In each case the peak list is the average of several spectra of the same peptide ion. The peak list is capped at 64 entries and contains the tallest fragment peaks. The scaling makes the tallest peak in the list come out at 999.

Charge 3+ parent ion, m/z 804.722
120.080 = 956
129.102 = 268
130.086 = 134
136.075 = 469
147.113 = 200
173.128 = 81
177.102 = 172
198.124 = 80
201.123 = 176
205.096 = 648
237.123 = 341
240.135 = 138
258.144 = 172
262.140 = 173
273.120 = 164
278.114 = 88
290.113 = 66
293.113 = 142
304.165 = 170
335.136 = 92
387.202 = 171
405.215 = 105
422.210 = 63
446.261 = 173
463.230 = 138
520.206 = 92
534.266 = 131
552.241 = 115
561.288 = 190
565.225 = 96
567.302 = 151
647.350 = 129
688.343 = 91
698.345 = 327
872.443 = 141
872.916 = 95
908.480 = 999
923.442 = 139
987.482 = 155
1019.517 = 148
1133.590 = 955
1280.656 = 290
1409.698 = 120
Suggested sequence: FGVTYTGNYEFPQPLHDALDK
Certainty: high, 99%
Backbone bonds with an ion: 12 of 20
Marked peaks:
120.080 = 956 immonium F
129.102 = 268 y1-H2O
130.086 = 134 y1-NH3
136.075 = 469 immonium Y
147.113 = 200 y1
173.128 = 81 int VT-CO
177.102 = 172 a2
198.124 = 80 none
201.123 = 176 int VT
205.096 = 648 b2
237.123 = 341 none
240.135 = 138 int GVT-H2O
258.144 = 172 int GVT
262.140 = 173 y2
273.120 = 164 int TGN
278.114 = 88 int NY
290.113 = 66 none
293.113 = 142 int YE
304.165 = 170 b3
335.136 = 92 int GNY
387.202 = 171 b4-H2O
405.215 = 105 b4
422.210 = 63 none
446.261 = 173 y4
463.230 = 138 int PLHD
520.206 = 92 none
534.266 = 131 int PLHDA
552.241 = 115 none
561.288 = 190 y5
565.225 = 96 none
567.302 = 151 y10++
647.350 = 129 int PLHDAL
688.343 = 91 int PQPLHD
698.345 = 327 y6
872.443 = 141 none
872.916 = 95 none
908.480 = 999 y8
923.442 = 139 none
987.482 = 155 none
1019.517 = 148 y9-NH3
1133.590 = 955 y10
1280.656 = 290 y11
1409.698 = 120 y12

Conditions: The sample was obtained from Escherichia coli. The fragmentation method was HCD.